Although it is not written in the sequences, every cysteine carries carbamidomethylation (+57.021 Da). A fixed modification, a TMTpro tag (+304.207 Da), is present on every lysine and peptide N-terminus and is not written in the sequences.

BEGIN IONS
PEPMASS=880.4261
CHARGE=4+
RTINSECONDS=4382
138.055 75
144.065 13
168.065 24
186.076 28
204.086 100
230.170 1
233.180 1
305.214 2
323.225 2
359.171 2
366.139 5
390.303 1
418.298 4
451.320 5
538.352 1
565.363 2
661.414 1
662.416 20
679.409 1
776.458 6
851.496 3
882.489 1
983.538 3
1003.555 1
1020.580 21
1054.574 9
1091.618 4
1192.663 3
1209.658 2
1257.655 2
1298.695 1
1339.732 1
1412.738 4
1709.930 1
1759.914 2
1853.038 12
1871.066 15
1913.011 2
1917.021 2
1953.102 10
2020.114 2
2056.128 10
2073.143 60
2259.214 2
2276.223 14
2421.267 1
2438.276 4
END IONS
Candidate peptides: no reliable match

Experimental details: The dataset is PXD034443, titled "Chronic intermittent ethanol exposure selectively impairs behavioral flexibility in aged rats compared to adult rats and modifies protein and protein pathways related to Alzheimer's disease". Sample from Rattus norvegicus. The sample: material: hippocampus; time: aged (70 weeks old at start); tmt mix: ethanol gavage and water gavage rats; fraction: 16. Digestion: trypsin. Mass spectrometer used: Q Exactive HF.